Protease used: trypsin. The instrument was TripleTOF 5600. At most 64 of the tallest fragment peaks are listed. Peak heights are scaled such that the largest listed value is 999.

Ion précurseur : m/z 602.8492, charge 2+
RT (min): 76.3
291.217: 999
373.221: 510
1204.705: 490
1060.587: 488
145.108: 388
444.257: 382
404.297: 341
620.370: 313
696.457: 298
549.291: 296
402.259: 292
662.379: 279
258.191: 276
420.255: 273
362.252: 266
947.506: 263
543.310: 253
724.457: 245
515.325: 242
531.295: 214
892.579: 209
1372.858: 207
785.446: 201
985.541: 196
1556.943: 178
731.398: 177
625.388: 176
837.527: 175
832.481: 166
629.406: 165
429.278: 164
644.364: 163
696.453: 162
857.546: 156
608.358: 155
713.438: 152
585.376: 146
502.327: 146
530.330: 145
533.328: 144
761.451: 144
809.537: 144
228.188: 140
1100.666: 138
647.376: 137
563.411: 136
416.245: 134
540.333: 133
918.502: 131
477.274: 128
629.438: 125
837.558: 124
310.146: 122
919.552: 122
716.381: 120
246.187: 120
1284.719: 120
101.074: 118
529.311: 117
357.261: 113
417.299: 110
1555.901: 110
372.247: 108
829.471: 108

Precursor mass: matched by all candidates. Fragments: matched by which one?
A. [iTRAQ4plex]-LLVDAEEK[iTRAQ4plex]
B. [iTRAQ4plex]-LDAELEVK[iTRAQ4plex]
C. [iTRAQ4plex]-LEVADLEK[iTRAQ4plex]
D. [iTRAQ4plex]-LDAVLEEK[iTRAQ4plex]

Choice D ([iTRAQ4plex]-LDAVLEEK[iTRAQ4plex]). Per candidate, the matched b and y ions number 7 for A, 7 for B, 5 for C and 11 for D.

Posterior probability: 99%
Annotation: {"y1": 291.217, "y2": 420.255, "y3": 549.291, "y4": 662.379, "y5": 761.451, "y6": 832.481, "y7": 947.506, "b1": 258.191, "b2": 373.221, "b3": 444.257, "b6": 785.446, "y3-18": 531.295, "y4-18": 644.364, "whole tag": 145.108}